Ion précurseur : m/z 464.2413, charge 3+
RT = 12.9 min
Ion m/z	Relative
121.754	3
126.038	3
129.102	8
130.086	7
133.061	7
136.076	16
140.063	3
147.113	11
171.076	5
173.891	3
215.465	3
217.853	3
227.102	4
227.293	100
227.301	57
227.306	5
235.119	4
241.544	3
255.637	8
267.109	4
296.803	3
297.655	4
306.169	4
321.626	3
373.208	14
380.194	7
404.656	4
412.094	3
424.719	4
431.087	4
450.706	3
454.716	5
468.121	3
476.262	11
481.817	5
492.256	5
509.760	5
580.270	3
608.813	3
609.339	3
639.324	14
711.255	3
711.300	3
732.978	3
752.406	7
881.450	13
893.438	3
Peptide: GRVYYLEHPEK (99%)
Formula: C64H95N17O18; Monoisotopic mass: 1389.7041 Da; Intensity explained: 31%; Cleavages seen: 6 of 10; Protein match: Hyaluronan and proteoglycan link protein 3 (HAPLN3, Q96S86); Precursor neutral mass: 1389.702 Da; Order not shown by the fragments: G1-Y4, P9-E10
Identified fragments: imm Y (136.076); y(3) (373.208); b(5) (639.324); b(7) (881.450); b(4) (476.262); y(1) (147.113); y(1)-H2O (129.102); y(4)(2+) (255.637); y(1)-NH3 (130.086); b(6) (752.406); LEH internal (380.194); b(8)(2+) (509.760); y(4)-H2O (492.256)

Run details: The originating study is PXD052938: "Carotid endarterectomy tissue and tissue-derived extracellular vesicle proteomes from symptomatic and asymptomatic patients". Sampled organism(s): Homo sapiens. The protease here was trypsin. Fragmentation: HCD; instrument: Orbitrap Exploris 480.